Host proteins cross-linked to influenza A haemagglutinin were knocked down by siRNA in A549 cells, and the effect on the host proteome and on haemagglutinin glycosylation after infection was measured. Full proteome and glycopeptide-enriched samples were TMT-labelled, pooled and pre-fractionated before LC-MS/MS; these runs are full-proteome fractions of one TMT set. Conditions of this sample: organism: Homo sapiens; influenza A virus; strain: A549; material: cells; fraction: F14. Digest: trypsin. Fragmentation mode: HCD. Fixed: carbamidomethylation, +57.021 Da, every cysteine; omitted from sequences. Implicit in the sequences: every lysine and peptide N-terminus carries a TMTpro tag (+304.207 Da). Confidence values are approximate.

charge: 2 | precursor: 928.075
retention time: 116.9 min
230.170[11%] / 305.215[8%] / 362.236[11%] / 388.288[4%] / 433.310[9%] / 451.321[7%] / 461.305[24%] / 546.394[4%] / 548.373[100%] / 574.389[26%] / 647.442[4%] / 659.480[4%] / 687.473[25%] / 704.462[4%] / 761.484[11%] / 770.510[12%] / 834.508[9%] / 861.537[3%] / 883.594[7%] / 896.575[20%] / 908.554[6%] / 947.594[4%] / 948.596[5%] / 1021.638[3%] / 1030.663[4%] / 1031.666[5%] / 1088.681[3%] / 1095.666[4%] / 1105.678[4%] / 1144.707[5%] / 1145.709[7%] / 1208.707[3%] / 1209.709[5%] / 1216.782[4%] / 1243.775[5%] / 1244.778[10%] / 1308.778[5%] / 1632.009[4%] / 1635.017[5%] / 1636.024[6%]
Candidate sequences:
* GVLLM[Oxidation]LFGGVPK (confident, 99%)
Modified residues: oxidation on M5; Molecular formula: C75[13C]14H149N15[15N]4O20S; Matched intensity: 75%; Backbone bonds with an ion: 11 of 11; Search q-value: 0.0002; Protein match: DNA replication licensing factor MCM6 (MCM6, Q14566); Protein positions: 367-378; Species: Homo sapiens
What each peak is:
  305.215 whole tag
  362.236 b1
  433.310 a2
  451.321 y1
  461.305 b2
  546.394 a3
  548.373 y2
  574.389 b3
  647.442 y3
  659.480 a4
  687.473 b4
  704.462 y4
  761.484 y5
  770.510 b5-CH4SO
  834.508 b5
  883.594 b6-CH4SO
  908.554 y6
  947.594 b6
  1021.638 y7
  1030.663 b7-CH4SO
  1144.707 b9-CH4SO
  1208.707 b9
  1209.709 b9 isotope
  1243.775 b10-CH4SO